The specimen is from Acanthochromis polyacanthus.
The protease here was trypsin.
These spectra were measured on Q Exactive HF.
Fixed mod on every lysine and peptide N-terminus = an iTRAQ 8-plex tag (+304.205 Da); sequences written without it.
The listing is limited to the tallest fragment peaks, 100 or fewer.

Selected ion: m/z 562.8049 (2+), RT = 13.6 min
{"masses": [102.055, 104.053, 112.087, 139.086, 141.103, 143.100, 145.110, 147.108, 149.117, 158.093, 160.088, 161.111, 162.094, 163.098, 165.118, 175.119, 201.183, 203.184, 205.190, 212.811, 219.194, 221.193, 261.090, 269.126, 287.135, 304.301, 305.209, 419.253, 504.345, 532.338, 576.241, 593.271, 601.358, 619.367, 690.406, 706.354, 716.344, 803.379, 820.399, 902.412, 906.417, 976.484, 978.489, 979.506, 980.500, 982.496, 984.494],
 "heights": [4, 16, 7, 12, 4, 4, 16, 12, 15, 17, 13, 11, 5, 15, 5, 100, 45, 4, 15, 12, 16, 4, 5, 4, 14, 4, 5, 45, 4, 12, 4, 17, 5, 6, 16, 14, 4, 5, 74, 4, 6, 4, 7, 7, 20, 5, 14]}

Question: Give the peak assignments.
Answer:
ion	m/z
y1 +R	175.119
y5	593.271
y6 +I	706.354
b1 +N	419.253
b2 +I	532.338
b3 +S	619.367
b4 +A	690.406
y1-17	158.093
y2-17	287.135
y5-17	576.241
b3-18	601.358
a2	504.345
internal ME	261.090
imm E	102.055
imm M	104.053
imm R-17	112.087
intact tag	305.209

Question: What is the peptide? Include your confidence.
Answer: NISAMER (98%)